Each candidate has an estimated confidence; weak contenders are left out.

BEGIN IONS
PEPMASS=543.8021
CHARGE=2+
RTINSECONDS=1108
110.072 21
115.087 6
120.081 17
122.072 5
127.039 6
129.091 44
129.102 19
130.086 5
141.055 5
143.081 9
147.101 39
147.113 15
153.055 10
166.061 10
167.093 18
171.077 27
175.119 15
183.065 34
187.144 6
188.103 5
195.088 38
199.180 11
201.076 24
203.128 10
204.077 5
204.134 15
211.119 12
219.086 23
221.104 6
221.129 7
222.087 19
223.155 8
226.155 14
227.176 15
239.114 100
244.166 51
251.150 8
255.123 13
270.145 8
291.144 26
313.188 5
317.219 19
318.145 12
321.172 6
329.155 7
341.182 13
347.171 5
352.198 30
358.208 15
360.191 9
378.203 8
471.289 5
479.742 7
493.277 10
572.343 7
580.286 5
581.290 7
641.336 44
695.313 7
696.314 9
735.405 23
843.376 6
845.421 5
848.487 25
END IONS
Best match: THLYTINPK (confident, 99%)
Formula: C50H79N13O14
Error: +2.5 ppm
Backbone bonds with an ion: 8 of 8
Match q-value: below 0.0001
Precursor neutral mass: 1085.590 Da
Residues the ladder does not order: none
Ions assigned: {"y1": 147.113, "y2": 244.166, "y3": 358.208, "y4": 471.289, "y5": 572.343, "y6": 735.405, "y7": 848.487, "y8^2": 493.277, "b2": 239.114, "b3": 352.198, "y1-H2O": 129.102, "y1-NH3": 130.086, "y2-H2O": 226.155, "y3-NH3": 341.182, "b2-H2O": 221.104, "a2": 211.119, "int(LYT-H2O)": 360.191, "int(LYT)": 378.203, "imm(H)": 110.072}

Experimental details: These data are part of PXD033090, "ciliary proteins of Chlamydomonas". The sample was sourced from Chlamydomonas reinhardtii. The sample: strain: 21gr (CC-1690, mt+); genotype: wild type; material: cilia. Digested with trypsin. MS2 spectra: HCD, acquired on Q Exactive HF.